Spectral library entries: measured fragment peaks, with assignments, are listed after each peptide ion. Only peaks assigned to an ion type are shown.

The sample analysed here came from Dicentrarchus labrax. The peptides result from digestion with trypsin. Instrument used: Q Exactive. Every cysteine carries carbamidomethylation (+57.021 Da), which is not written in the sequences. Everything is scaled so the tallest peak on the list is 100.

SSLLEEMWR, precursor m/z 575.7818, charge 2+
* 84.045 -> 4 (immonium E-H2O);
* 86.097 -> 100 (immonium L/I);
* 102.055 -> 5 (immonium E);
* 104.053 -> 4 (immonium M);
* 147.076 -> 7 (a2);
* 157.061 -> 3 (b2-H2O);
* 158.093 -> 2 (y1-NH3);
* 159.092 -> 4 (immonium W);
* 173.129 -> 5 (internal SL-CO);
* 175.071 -> 7 (b2);
* 175.119 -> 9 (y1);
* 183.113 -> 1 (internal SL-H2O);
* 199.181 -> 10 (internal LL-CO);
* 201.123 -> 3 (internal SL);
* 215.139 -> 2 (internal LE-CO);
* 227.176 -> 3 (internal LL);
* 243.134 -> 5 (internal LE);
* 259.092 -> 1 (internal EE);
* 270.145 -> 27 (b3-H2O);
* 288.155 -> 10 (b3);
* 344.172 -> 5 (y2-NH3);
* 354.166 -> 1 (internal LEE-H2O);
* 361.198 -> 6 (y2);
* 372.175 -> 2 (internal LEE);
* 475.213 -> 2 (y3-NH3);
* 492.239 -> 8 (y3);
* 603.271 -> 1 (y4-H2O);
* 621.281 -> 17 (y4);
* 732.314 -> 4 (y5-H2O);
* 750.323 -> 33 (y5);
* 863.407 -> 25 (y6);
* 976.489 -> 4 (y7)
Match probability: 0.99